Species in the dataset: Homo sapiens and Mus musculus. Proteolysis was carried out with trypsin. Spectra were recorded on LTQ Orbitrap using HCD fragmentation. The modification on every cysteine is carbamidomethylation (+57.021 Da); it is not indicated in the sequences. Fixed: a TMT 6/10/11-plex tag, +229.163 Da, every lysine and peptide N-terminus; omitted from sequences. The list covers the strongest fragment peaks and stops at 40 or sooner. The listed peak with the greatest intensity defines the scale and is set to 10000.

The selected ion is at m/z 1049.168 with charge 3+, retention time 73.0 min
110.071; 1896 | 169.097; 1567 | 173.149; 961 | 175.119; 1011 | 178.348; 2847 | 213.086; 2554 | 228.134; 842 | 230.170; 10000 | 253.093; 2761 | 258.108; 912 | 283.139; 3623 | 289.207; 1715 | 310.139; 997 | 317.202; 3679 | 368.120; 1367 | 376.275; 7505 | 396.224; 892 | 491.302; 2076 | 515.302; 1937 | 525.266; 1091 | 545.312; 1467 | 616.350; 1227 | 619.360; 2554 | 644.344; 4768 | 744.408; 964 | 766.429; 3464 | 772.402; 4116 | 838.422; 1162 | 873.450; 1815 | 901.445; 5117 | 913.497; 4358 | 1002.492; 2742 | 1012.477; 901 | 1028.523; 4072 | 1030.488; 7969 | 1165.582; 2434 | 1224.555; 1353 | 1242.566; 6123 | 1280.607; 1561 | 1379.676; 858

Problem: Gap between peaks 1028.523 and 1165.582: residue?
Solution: A residue mass of 137.059, that of histidine (H), matches the observed gap of 137.059.

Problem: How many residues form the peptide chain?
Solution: Residue count: 23.

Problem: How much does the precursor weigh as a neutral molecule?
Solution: 3144.482 Da, where the mass equals 3 times (m/z − 1.00728).

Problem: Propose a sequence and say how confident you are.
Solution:
- SPTEQEEPDPANLEVDHDFFQDK, confident, 99%

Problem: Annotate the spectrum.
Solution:
| m/z | ion |
|---|---|
| 230.17 | intact tag |
| 1030.49 | b7 |
| 376.28 | y1 |
| 1242.57 | b9 |
| 901.45 | b6 |
| 644.34 | b4 |
| 913.50 | y5 |
| 772.40 | b5 |
| 1028.52 | y6 |
| 317.20 | b1 |
| 283.14 | int. PAN |
| 766.43 | y4 |
| 253.09 | int. DH |
| 1002.49 | a7 |
| 213.09 | int. PD |
| 619.36 | y3 |
| 1165.58 | y7 |
| 491.30 | y2 |
| 515.30 | b3 |
| 110.07 | imm(H) |
| 873.45 | a6 |
| 289.21 | a1 |
| 169.10 | int. PA |
| 1280.61 | y8 |
| 368.12 | int. DHD |
| 1224.56 | b9-H2O |
| 616.35 | a4 |
| 525.27 | int. PANLE |
| 310.14 | int. PDP |
| 744.41 | a5 |
| 258.11 | int. EQ |
| 1012.48 | b7-H2O |
| 396.22 | int. PANL |
| 1379.68 | y9 |
| 228.13 | int. NL |